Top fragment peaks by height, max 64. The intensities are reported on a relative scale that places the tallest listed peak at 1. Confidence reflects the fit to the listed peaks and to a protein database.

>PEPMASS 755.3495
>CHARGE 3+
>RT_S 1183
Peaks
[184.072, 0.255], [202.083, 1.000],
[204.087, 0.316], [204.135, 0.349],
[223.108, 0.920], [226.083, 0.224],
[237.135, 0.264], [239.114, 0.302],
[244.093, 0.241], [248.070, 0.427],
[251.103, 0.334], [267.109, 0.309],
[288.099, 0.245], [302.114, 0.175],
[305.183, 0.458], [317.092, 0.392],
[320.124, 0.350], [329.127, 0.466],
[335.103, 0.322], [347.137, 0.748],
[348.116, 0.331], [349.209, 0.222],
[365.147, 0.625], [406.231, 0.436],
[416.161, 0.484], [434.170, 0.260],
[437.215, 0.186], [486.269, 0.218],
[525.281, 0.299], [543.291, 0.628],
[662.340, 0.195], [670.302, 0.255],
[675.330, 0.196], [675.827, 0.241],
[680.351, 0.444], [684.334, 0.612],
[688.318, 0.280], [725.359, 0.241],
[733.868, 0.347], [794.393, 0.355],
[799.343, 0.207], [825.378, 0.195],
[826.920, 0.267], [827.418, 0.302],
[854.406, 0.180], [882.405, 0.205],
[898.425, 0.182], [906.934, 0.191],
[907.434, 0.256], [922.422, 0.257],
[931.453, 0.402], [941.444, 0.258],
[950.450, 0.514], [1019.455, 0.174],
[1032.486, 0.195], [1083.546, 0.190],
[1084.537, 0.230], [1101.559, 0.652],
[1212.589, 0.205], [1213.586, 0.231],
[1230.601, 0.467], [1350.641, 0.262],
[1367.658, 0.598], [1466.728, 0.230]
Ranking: none found
Measured neutral mass: 2263.027 Da

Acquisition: Proteolysis was carried out with trypsin. Instrument used: Q Exactive. Fragmentation used: HCD.